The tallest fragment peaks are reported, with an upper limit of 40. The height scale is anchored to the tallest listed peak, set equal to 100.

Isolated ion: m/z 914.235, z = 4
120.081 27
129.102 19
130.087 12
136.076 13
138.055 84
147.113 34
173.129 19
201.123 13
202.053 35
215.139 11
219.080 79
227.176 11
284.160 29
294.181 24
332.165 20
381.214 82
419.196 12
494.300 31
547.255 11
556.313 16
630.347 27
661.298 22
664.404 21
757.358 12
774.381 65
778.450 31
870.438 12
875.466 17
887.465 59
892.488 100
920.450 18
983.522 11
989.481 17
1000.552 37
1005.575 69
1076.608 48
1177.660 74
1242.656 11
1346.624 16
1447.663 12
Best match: AM[+15.9949]LSGANILILDEPTNHLDLESITALNNGLISFK, 0.99
PTMs: oxidation on M2 | Molecular formula: C161H265N41O53S | Theoretical neutral mass: 3652.9022 Da | Intensity explained: 78% | Taxon: Bacillus subtilis | Residues the ladder does not order: A1-M2, G5-A6, L11-I23, G29-L30
Annotated peaks: imm(F) = 120.081; y1-H2O = 129.102; y1-NH3 = 130.087; y1 = 147.113; internal LS-CO = 173.129; internal LS = 201.123; internal IT = 215.139; b2 = 219.080; internal IL = 227.176; y2 = 294.181; b3 = 332.165; y3 = 381.214; b4 = 419.196; y4 = 494.300; b6 = 547.255; b7 = 661.298; y6 = 664.404; b8-NH3 = 757.358; b8 = 774.381; y7 = 778.450; b9-NH3 = 870.438; y8-NH3 = 875.466; b9 = 887.465; y8 = 892.488; b10-NH3 = 983.522; b10 = 1000.552; y9 = 1005.575; y10 = 1076.608; y11 = 1177.660

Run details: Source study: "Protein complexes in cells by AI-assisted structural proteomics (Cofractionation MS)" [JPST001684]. Origin (species): Bacillus subtilis subsp. subtilis str. 168. Sample details: strain: 168. Proteins were proteolysed with trypsin. Spectrometer: Q Exactive.